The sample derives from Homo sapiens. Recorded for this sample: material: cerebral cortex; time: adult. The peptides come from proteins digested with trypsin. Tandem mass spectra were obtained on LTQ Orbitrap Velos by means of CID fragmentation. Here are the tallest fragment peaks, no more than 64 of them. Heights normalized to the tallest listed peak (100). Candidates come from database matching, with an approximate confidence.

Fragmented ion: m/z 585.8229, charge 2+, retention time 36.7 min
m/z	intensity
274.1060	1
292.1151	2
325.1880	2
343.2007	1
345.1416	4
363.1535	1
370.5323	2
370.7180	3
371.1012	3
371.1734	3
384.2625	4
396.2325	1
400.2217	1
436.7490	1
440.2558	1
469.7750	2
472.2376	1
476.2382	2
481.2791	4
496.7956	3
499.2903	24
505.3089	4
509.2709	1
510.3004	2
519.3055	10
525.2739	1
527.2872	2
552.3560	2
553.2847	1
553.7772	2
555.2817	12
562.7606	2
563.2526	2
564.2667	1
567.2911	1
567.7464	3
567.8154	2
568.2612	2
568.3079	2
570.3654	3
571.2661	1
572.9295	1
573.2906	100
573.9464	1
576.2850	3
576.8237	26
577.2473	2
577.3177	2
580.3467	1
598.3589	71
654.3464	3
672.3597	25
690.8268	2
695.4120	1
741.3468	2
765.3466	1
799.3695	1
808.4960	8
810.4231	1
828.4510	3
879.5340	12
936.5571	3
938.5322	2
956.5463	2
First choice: VDKGVVPLAGTD - 99%
Theoretical neutral mass: 1169.6292 Da | Mass error: +1.7 ppm | Explained intensity: 85% | Backbone bonds with an ion: 10 of 11 | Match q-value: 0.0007 | From protein: Fructose-bisphosphate aldolase C (ALDOC, P09972) | Measured neutral mass: 1169.631 Da
What each peak is: {"274.11": "y3-H2O", "292.12": "y3", "325.19": "b3-H2O", "343.20": "b3", "345.14": "y4-H2O", "363.15": "y4", "384.26": "internal KGVV", "400.22": "b4", "440.26": "internal PLAGT", "469.78": "y10-H2O^2", "476.24": "y5", "481.28": "b5-H2O", "499.29": "b5", "510.30": "b11-H2O^2", "519.31": "b11^2", "527.29": "y11-H2O^2", "555.28": "y6-H2O", "570.37": "a6", "573.29": "y6", "576.82": "prec-H2O^2", "577.32": "prec-NH3^2", "580.35": "b6-H2O", "598.36": "b6", "654.35": "y7-H2O", "672.36": "y7", "695.41": "b7", "808.50": "b8", "828.45": "y9", "879.53": "b9", "936.56": "b10", "938.53": "y10-H2O", "956.55": "y10"}